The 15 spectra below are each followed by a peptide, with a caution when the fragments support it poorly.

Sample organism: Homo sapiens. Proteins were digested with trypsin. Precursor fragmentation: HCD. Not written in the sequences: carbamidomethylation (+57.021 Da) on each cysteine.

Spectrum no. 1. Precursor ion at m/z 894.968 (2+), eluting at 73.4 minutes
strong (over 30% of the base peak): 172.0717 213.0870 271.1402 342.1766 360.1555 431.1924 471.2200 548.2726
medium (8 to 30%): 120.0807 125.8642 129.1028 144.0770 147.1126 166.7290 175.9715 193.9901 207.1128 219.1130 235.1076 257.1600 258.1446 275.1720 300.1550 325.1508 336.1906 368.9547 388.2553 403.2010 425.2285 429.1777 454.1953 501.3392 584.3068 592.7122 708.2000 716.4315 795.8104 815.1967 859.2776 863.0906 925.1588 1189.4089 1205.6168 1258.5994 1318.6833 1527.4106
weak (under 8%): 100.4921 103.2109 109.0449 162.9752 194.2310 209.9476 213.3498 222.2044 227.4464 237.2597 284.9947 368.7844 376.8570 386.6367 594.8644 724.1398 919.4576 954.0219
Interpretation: [Carbamyl]-QVAELSECIGSALIQK [99%]
Share of listed intensity explained: 44%; Backbone bonds with an ion: 10 of 15
Peak assignments: y1 147.11, y2 275.17, y3 388.26, y4 501.34, y7 716.43, y11 1205.62, b1 172.07, b2 271.14, b3 342.18, b4 471.22, b5 584.31, y1-H2O 129.10, y2-H2O 257.16, y2-NH3 258.14, b3-NH3 325.15, b4-NH3 454.20, a1 144.08, internal-VAE 300.16

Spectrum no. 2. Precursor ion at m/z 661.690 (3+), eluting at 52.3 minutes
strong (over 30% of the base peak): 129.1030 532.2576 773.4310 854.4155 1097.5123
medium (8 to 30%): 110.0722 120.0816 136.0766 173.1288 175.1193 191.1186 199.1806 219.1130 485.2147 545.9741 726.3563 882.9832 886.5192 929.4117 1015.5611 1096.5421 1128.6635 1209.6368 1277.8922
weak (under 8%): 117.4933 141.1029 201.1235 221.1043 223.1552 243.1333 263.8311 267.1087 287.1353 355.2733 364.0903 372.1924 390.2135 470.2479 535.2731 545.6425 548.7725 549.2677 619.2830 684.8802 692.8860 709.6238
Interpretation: AFEHLQQLELIKPMER with an M+1 precursor [90%]
Share of listed intensity explained: 64%; Backbone bonds with an ion: 11 of 15
Peak assignments: y1 175.12, y4 532.26, y6 773.43, y7 886.52, y8 1015.56, y11²⁺ 692.89, y13³⁺ 545.64, b2 219.11, b4 485.21, b6 726.36, b7 854.42, b9 1096.54, b9²⁺ 548.77, b10 1209.64, y2-NH3 287.14, a2 191.12, internal-LE 243.13, internal-EH 267.11, internal-LIK 355.27, H immonium 110.07, F immonium 120.08, y13³⁺ isotope 545.97

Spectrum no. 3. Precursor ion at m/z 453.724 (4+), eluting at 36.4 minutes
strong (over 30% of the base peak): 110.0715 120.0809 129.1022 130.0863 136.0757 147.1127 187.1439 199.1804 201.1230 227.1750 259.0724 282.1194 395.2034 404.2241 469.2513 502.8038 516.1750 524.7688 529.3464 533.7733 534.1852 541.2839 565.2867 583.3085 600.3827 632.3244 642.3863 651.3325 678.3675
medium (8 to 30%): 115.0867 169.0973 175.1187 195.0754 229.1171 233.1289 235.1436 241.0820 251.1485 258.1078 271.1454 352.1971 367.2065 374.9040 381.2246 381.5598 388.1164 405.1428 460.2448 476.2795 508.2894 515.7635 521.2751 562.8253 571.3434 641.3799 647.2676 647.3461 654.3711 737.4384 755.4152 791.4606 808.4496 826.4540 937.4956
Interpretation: EM[Oxidation]EQIVEEEEKFKK [90%]
Share of listed intensity explained: 34%; Backbone bonds with an ion: 6 of 13
Peak assignments: y1 147.11, y6 808.45, y7 937.50, y7²⁺ 469.25, y8²⁺ 533.77, y9²⁺ 583.31, b4 534.19, b5 647.27, y1-H2O 129.10, y1-NH3 130.09, y7-H2O²⁺ 460.24, y8-H2O²⁺ 524.77, b2-H2O 259.07, b3-H2O 388.12, b4-H2O 516.18, internal-M[Oxidation]EQ 405.14, F immonium 120.08
Probable co-eluting peptide: LGSHLPYSQATLHGTAR [z=4] - y1 175.12, b4 395.20, y4 404.22, b5 508.29, y5 541.28, y6 654.37, y7 755.42, y8 826.45

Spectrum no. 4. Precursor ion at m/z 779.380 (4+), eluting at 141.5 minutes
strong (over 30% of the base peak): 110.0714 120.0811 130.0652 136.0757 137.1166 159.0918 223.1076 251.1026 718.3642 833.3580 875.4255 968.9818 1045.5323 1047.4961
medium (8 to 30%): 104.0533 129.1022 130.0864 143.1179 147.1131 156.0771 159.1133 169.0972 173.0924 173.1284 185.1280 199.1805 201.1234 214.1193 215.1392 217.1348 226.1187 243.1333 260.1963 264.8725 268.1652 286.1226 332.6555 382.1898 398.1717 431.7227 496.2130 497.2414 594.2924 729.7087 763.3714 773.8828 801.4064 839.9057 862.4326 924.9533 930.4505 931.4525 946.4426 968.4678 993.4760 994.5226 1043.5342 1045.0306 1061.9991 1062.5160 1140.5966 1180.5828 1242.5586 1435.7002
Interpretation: DKN[Deamidated]HPAVVMWSVANEPASHLESAGYYLK [99%]
Share of listed intensity explained: 50%; Backbone bonds with an ion: 16 of 27
Peak assignments: y1 147.11, y2 260.20, y7 801.41, y8 930.45, y9 1043.53, y10 1180.58, y13 1435.70, y13²⁺ 718.36, y15²⁺ 839.91, y16²⁺ 875.43, y17²⁺ 924.95, y18²⁺ 968.47, b4 496.21, b6²⁺ 332.66, b7 763.37, b7²⁺ 382.19, b8 862.43, b8²⁺ 431.72, b9 993.48, b9²⁺ 497.24, y1-H2O 129.10, y1-NH3 130.09, y14-H2O²⁺ 773.88, b2-H2O 226.12, internal-PA 169.10, internal-LE-CO 215.14, internal-LE 243.13, internal-PAV 268.17, M immonium 104.05, H immonium 110.07, Y immonium 136.08, W immonium 159.09, y8 isotope 931.45

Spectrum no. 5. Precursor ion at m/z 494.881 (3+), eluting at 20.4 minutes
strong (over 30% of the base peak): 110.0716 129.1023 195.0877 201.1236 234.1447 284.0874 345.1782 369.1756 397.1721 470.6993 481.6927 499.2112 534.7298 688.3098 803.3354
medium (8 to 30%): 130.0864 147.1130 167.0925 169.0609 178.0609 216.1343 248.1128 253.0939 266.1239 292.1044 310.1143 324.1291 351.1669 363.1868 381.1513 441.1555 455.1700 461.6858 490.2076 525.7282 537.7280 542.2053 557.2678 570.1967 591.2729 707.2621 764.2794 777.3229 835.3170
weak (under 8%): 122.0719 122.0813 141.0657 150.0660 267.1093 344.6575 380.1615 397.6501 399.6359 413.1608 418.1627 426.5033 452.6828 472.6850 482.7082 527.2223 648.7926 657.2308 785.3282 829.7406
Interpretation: EGDLAGHDMGHESK [99%]
Share of listed intensity explained: 72%; Backbone bonds with an ion: 10 of 13
Peak assignments: y1 147.11, y2 234.14, y3 363.19, y5 557.27, y6 688.31, y6²⁺ 344.66, y7 803.34, y8²⁺ 470.70, y9²⁺ 499.21, y10²⁺ 534.73, y11²⁺ 591.27, y1-H2O 129.10, y1-NH3 130.09, y2-H2O 216.13, y3-H2O 345.18, y7-H2O 785.33, y9-H2O²⁺ 490.21, y10-H2O²⁺ 525.73, b2-H2O 169.06, b3-H2O 284.09, b4-H2O 397.17, b8-H2O 777.32, internal-GH-CO 167.09, internal-GH 195.09, internal-HD 253.09, internal-AGH 266.12, internal-HE 267.11, internal-GHD 310.11, internal-GHE 324.13, internal-AGHD 381.15, internal-GHDM 441.16, internal-MGHE 455.17, H immonium 110.07

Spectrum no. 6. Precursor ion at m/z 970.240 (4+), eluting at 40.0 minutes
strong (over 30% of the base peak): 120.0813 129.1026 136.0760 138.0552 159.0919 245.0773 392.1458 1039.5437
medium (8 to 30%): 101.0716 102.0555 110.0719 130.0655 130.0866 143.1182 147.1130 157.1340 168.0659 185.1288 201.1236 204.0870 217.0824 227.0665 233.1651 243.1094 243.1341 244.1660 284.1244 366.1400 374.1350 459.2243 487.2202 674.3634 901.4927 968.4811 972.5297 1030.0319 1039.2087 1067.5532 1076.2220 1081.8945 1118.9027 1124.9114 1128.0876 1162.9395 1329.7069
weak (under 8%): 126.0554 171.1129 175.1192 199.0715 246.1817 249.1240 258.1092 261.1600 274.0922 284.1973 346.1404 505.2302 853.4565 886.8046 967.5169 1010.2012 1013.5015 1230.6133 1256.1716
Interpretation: EDFLEQSEQLFGAKPVSLTGKQEDDLANINQWVK with an M+1 precursor [90%]
Share of listed intensity explained: 65%; Backbone bonds with an ion: 15 of 33
Peak assignments: y1 147.11, y2 246.18, y5 674.36, y7 901.49, y8 972.53, y18²⁺ 1030.03, y20²⁺ 1128.09, y23²⁺ 1256.17, y24²⁺ 1329.71, y24³⁺ 886.80, y27³⁺ 1010.20, y28³⁺ 1039.21, y29³⁺ 1081.89, y30³⁺ 1124.91, b2 245.08, b3 392.15, b4 505.23, y1-H2O 129.10, y1-NH3 130.09, b2-H2O 227.07, b3-H2O 374.14, b4-H2O 487.22, a1 102.06, a2 217.08, internal-LA-CO 157.13, internal-LA 185.13, internal-SL 201.12, internal-FL-CO 233.17, internal-NQ 243.11, internal-LE 243.13, internal-EQ 258.11, internal-FL 261.16, Q immonium 101.07, F immonium 120.08, W immonium 159.09, y28³⁺ isotope 1039.54

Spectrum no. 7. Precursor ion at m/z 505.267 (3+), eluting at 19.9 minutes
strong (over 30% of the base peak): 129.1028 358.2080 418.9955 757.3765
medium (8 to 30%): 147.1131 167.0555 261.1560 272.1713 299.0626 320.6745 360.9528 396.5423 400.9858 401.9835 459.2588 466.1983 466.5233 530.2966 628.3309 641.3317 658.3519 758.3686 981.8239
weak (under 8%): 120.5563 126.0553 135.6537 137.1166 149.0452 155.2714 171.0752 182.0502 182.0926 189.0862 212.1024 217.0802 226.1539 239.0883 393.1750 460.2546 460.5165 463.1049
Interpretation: KPSVSEEVQATPNK [99%]
Share of listed intensity explained: 41%; Backbone bonds with an ion: 9 of 13
Peak assignments: y1 147.11, y2 261.16, y3 358.21, y4 459.26, y5 530.30, y6 658.35, b2 226.15, b6 628.33, b7 757.38, y1-H2O 129.10, y6-NH3 641.33, y6-H2O²⁺ 320.67

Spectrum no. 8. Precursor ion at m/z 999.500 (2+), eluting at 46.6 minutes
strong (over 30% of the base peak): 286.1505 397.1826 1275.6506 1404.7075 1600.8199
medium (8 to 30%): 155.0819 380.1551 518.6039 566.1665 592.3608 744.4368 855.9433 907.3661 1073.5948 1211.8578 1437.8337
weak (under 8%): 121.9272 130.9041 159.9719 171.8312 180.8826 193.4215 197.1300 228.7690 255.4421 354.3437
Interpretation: GPNQPVESDESLGGLSAALR with an M+1 precursor [90%]
Share of listed intensity explained: 64%; Backbone bonds with an ion: 6 of 19
Peak assignments: y8 744.44, y11 1073.59, y13 1275.65, y14 1404.71, y16 1600.82, b2 155.08, b4 397.18, y17-H2O²⁺ 855.94, b4-NH3 380.16, internal-PV 197.13

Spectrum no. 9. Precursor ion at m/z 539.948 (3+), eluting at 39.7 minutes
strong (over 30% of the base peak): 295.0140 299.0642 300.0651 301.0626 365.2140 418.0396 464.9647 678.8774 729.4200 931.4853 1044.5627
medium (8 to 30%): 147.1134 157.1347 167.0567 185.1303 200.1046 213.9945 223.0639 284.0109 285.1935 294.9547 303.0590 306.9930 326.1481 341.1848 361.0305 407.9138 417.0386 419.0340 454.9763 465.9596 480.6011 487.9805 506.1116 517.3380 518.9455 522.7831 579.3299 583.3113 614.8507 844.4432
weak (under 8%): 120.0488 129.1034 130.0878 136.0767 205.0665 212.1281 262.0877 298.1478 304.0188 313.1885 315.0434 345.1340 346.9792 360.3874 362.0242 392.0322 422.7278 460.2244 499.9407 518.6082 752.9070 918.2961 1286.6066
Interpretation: GGM[Oxidation]GAALLSDPDKIEK [99%]
Share of listed intensity explained: 41%; Backbone bonds with an ion: 9 of 15
Peak assignments: y1 147.11, y4 517.34, y6 729.42, y6²⁺ 365.21, y7 844.44, y7²⁺ 422.73, y8 931.49, y9 1044.56, y9²⁺ 522.78, y10²⁺ 579.33, y11²⁺ 614.85, y13²⁺ 678.88, b3 262.09, y1-H2O 129.10, y1-NH3 130.09, b5-CH4SO 326.15, internal-GAA 200.10, internal-GAAL 313.19, internal-PDK 341.18, internal-PDKIE 583.31

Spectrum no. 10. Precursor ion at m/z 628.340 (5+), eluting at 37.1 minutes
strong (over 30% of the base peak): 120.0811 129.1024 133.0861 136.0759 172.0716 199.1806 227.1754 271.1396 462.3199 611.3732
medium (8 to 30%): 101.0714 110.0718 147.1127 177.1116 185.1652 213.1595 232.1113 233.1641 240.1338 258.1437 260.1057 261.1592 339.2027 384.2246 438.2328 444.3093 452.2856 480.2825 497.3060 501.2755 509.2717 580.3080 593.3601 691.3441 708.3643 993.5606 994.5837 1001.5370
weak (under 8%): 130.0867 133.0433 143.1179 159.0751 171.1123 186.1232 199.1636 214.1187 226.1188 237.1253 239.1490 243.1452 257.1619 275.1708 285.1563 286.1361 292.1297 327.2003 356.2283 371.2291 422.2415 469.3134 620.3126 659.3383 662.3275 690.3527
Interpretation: LLGNVLVCVLAHHFGKEFTPPVQAAYQK with an M+1 precursor [60%]; alternatively LLGN[Deamidated]VLVCVLAHHFGKEFTPPVQAAYQK [25%]
Peak assignments, taking the likeliest candidate: y1 147.11, y2 275.17, y3 438.23, y4 509.27, y5 580.31, y6 708.36, y9 1001.54, y9²⁺ 501.28, y17³⁺ 662.33, b2 227.18, b5 497.31, y1-H2O 129.10, y1-NH3 130.09, y2-H2O 257.16, y2-NH3 258.14, y6-NH3 691.34, b5-NH3 480.28, b6-NH3 593.36, a2 199.18, a5 469.31, internal-LG-CO 143.12, internal-LG 171.11, internal-GN 172.07, internal-VL-CO 185.17, internal-GK 186.12, internal-VL 213.16, internal-NV 214.12, internal-VC-CO 232.11, internal-VC 260.11, internal-GNV 271.14, internal-LGN 285.16, internal-YQ 292.13, internal-NVL 327.20, internal-LGNV 384.22, internal-PPVQ 422.24, Q immonium 101.07, H immonium 110.07, F immonium 120.08, C(cam) immonium 133.04, Y immonium 136.08

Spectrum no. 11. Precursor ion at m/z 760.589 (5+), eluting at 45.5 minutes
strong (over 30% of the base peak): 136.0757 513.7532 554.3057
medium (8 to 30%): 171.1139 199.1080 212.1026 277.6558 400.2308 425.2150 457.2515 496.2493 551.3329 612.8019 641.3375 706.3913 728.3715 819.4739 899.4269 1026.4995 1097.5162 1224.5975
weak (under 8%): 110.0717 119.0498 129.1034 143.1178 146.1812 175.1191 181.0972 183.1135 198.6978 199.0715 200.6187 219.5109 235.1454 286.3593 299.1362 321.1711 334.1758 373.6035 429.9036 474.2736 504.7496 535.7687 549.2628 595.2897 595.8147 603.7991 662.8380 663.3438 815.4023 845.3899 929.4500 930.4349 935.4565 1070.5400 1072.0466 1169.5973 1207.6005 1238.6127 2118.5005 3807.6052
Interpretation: SSHIAPLLQSSSPTPPGPTGSAAYVAVPTPNSSSPGPAGR with an M+1 precursor [90%]
Share of listed intensity explained: 76%; Backbone bonds with an ion: 15 of 39
Peak assignments: y1 175.12, y4 400.23, y4²⁺ 200.62, y5 457.25, y6 554.31, y6²⁺ 277.66, y7 641.34, y7²⁺ 321.17, y8 728.37, y9 815.40, y10 929.45, y11 1026.50, y11²⁺ 513.75, y13 1224.60, y13²⁺ 612.80, b4 425.22, b5 496.25, b7 706.39, b8 819.47, b9²⁺ 474.27, y11-H2O²⁺ 504.75, y13-H2O²⁺ 603.80, y27-NH3²⁺ 1238.61, b12-H2O²⁺ 595.81, internal-VA-CO 143.12, internal-VA 171.11, internal-PT-H2O 181.10, internal-PT 199.11, internal-PN 212.10, internal-PNS 299.14, internal-AYV 334.18, H immonium 110.07, Y immonium 136.08

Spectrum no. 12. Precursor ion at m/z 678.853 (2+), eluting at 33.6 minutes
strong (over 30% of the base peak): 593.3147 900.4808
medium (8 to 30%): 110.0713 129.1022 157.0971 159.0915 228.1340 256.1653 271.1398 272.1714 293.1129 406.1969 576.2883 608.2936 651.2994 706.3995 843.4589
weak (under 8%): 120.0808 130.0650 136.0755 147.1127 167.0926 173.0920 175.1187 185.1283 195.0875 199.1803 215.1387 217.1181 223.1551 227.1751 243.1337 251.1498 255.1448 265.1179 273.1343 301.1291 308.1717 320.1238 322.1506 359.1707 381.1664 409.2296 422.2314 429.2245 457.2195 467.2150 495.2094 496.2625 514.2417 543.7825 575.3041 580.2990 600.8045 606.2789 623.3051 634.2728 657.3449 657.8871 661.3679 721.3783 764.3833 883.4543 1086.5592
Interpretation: [Carbamyl]-LNWGHIPSHPR [99%]
Share of listed intensity explained: 73%; Backbone bonds with an ion: 10 of 10
Peak assignments: y1 175.12, y2 272.17, y3 409.23, y4 496.26, y5 593.31, y6 706.40, y7 843.46, y7²⁺ 422.23, y8 900.48, y9 1086.56, y9²⁺ 543.78, y10²⁺ 600.80, b1 157.10, b2 271.14, b3 457.22, b4 514.24, b5 651.30, b6 764.38, y2-NH3 255.14, y5-H2O 575.30, y5-NH3 576.29, y8-NH3 883.45, b5-NH3 634.27, a1 129.10, a3 429.22, a5 623.31, internal-GH-CO 167.09, internal-GH 195.09, internal-HI-CO 223.16, internal-HI 251.15, internal-NW-CO 273.13, internal-NW 301.13, internal-GHI 308.17, internal-PSH 322.15, internal-WGH 381.17, internal-NWGH 495.21, H immonium 110.07, W immonium 159.09

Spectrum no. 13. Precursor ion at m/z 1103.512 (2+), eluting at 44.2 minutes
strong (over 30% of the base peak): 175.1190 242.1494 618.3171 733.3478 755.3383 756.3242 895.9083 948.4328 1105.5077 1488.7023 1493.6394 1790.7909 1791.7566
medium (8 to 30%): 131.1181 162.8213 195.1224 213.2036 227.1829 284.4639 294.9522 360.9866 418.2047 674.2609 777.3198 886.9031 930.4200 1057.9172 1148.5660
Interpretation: LQSSPSLDDDSLGSAN[Deamidated]SLQDR [90%]
Share of listed intensity explained: 57%; Backbone bonds with an ion: 9 of 20
Peak assignments: y1 175.12, y3 418.20, y5 618.32, y6 733.35, y9 948.43, y11 1148.57, y14 1493.64, y17 1790.79, y17²⁺ 895.91, b2 242.15, y9-H2O 930.42, y17-H2O²⁺ 886.90

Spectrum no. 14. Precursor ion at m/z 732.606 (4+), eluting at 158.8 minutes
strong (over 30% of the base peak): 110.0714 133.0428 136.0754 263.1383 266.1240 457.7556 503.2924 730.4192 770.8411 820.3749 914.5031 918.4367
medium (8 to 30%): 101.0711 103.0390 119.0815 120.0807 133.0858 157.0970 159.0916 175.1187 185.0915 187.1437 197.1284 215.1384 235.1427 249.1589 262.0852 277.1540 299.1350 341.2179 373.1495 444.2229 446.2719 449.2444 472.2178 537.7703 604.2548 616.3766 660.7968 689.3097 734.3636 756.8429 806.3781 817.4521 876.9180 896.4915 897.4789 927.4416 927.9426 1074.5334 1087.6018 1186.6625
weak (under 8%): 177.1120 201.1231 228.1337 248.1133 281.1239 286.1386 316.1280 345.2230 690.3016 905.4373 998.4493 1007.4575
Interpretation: AGHPFMWN[Deamidated]QHLGYVLTCPSNLGTGLR [65%]; alternatively AGHPFMWNQ[Deamidated]HLGYVLTCPSNLGTGLR [30%]
Peak assignments, taking the likeliest candidate: y1 175.12, y3 345.22, y4 446.27, y5 503.29, y6 616.38, y7 730.42, y8 817.45, y9 914.50, y9²⁺ 457.76, y10 1074.53, y10²⁺ 537.77, b3 266.12, b10²⁺ 604.25, b11²⁺ 660.80, b12²⁺ 689.31, b13²⁺ 770.84, b14²⁺ 820.37, b15²⁺ 876.92, b16²⁺ 927.44, b17²⁺ 1007.46, b25³⁺ 918.44, y9-H2O 896.49, y9-NH3 897.48, y9-NH3²⁺ 449.24, b3-H2O 248.11, b17-H2O²⁺ 998.45, a2 101.07, internal-PS-CO 157.10, internal-PS 185.09, internal-LT-CO 187.14, internal-LT-H2O 197.13, internal-LT 215.14, internal-NL 228.13, internal-YV-CO 235.14, internal-TC 262.09, internal-YV 263.14, internal-PSN-H2O 281.12, internal-PSN 299.14, internal-LTCP 472.22, H immonium 110.07, F immonium 120.08, C(cam) immonium 133.04, Y immonium 136.08, W immonium 159.09, b16²⁺ isotope 927.94

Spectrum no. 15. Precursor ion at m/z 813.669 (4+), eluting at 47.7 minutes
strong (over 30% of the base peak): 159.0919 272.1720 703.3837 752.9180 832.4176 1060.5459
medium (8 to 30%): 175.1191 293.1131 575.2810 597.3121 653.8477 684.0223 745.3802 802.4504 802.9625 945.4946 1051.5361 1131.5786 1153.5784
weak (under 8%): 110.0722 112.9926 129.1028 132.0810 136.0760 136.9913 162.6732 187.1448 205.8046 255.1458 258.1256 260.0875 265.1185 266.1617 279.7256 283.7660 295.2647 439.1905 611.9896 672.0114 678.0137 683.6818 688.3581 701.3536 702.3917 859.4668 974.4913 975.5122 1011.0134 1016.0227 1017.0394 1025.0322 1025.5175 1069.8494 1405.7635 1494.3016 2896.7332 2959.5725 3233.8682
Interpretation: HKIDKSHEFALVVVNDDTAWLSGLTSDPR with an M+1 precursor [90%]
Share of listed intensity explained: 82%; Backbone bonds with an ion: 18 of 28
Peak assignments: y1 175.12, y2 272.17, y5 575.28, y6 688.36, y7 745.38, y8 832.42, y9 945.49, y10 1131.58, b2 266.16, b8 975.51, b10²⁺ 597.31, b11²⁺ 653.85, b12 1405.76, b12²⁺ 703.38, b13²⁺ 752.92, b14²⁺ 802.45, b15²⁺ 859.47, b17²⁺ 974.49, b18²⁺ 1025.03, b18³⁺ 683.68, b19²⁺ 1060.55, b20²⁺ 1153.58, y2-NH3 255.15, b18-H2O²⁺ 1016.02, b19-H2O²⁺ 1051.54, internal-AW 258.13, H immonium 110.07, W immonium 159.09, b18³⁺ isotope 684.02